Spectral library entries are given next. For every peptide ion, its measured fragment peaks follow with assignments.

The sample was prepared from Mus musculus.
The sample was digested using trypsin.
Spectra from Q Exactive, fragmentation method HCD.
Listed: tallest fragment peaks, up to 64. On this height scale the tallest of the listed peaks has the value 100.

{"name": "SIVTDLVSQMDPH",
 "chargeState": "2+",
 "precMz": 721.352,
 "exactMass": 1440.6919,
 "mzs": [101.0713, 102.0553, 110.0717, 120.0810, 129.1026, 136.0759, 143.1180, 147.0765, 147.1127, 156.0769, 171.1124, 173.1290, 175.0717, 175.1192, 187.0719, 187.1081, 187.1439, 199.1814, 201.1239, 215.1395, 217.0820, 227.1756, 229.1198, 235.1186, 242.1500, 246.1270, 253.1299, 267.1495, 270.1460, 286.1406, 288.1541, 295.1441, 330.1668, 342.2024, 357.1776, 378.1806, 396.1910, 401.2370, 411.2207, 428.2139, 456.2449, 600.3860, 629.3474, 692.3029, 714.2853, 715.4107, 805.3816, 813.3530, 816.4555, 859.3887, 859.8786, 912.5937, 913.5945, 931.4882, 933.4813, 983.6277, 984.6310, 1012.4366, 1044.5721, 1082.6871, 1083.7028, 1142.5134, 1145.6173, 1147.6072],
 "intensities": [11, 9, 11, 100, 62, 17, 7, 8, 9, 14, 20, 49, 7, 29, 10, 8, 15, 13, 57, 8, 15, 9, 17, 8, 10, 12, 42, 57, 17, 44, 9, 23, 13, 11, 39, 11, 14, 8, 7, 10, 10, 12, 7, 12, 14, 8, 11, 8, 15, 13, 15, 36, 54, 35, 12, 17, 34, 15, 17, 7, 16, 8, 28, 11],
 "assignment": ["Imm-Q", "", "Imm-H", "", "", "", "", "", "", "y1", "", "a2", "", "", "", "", "", "", "b2", "", "", "", "", "y2-H2O", "", "", "y2", "", "", "", "", "", "", "", "", "", "", "b4", "", "", "", "", "b6", "", "y6", "", "", "y7", "", "", "", "", "", "", "", "", "", "", "", "", "", "y10", "", ""]}
Estimated confidence: 0.99